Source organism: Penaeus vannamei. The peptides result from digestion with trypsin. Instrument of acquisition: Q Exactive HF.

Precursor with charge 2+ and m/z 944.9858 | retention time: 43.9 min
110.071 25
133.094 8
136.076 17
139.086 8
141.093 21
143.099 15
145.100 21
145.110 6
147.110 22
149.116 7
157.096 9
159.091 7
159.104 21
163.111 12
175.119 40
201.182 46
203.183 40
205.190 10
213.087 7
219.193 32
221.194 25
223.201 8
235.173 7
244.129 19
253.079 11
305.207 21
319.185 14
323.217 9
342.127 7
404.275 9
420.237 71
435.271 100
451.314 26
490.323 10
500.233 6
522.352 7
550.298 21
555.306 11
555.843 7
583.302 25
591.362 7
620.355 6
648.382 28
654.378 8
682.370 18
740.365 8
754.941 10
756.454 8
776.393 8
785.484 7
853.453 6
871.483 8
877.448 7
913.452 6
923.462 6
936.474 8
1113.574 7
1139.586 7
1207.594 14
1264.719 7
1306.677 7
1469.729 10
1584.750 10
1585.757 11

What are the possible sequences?
(+304.21)-DYVGSSVTPEN(+0.98)FLR
How sure: 99%

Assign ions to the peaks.
175.12 y1 | 435.27 y3 | 550.30 y4 | 776.39 y6 | 877.45 y7 | 1207.59 y11 | 1469.73 y13 | 420.24 b1 | 583.30 b2 | 682.37 b3 | 913.45 b6 | 1113.57 b8 | 555.31 a2 | 654.38 a3 | 936.47 precursor-17^2 | 244.13 internal VGS | 342.13 internal PEN(+0.98) | 136.08 Imm-Y